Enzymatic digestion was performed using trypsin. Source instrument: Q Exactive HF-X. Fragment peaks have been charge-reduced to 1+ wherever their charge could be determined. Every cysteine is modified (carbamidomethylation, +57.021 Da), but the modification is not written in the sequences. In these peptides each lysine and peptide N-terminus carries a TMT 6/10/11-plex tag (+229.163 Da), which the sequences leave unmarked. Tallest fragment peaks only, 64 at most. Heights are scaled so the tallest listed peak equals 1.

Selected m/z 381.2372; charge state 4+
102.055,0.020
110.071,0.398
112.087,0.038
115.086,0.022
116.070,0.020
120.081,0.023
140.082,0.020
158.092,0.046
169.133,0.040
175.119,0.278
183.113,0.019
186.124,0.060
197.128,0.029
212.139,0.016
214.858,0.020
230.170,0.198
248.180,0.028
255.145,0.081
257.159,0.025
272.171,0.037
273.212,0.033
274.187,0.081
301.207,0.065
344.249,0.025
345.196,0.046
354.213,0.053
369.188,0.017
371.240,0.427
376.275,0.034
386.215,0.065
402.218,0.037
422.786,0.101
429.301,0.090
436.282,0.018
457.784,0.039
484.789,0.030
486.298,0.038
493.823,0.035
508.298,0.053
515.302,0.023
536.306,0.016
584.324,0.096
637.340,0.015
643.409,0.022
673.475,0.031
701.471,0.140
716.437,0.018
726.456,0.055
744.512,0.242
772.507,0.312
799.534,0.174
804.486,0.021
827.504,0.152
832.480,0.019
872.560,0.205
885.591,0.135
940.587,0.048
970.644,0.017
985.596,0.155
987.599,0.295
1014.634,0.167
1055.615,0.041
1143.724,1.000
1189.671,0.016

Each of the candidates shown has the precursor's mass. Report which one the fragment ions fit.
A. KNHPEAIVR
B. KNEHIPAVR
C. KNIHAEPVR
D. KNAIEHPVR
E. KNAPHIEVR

(D)

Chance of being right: 0.99
Interpreted peaks: 175.119 (y(1) +R) | 274.187 (y(2) +V) | 371.240 (y(3) +P) | 186.124 (y(3)++) | 508.298 (y(4) +H) | 637.340 (y(5) +E) | 701.471 (b(2) +KN) | 772.507 (b(3) +A) | 885.591 (b(4) +I) | 1014.634 (b(5) +E) | 158.092 (y(1)-NH3) | 257.159 (y(2)-NH3) | 354.213 (y(3)-NH3) | 673.475 (a(2)) | 744.512 (a(3)) | 169.133 (internal-PV-CO) | 197.128 (internal-PV) | 102.055 (Imm-E) | 110.071 (Imm-H) | 112.087 (Imm-R-NH3) | 230.170 (cleaved tag)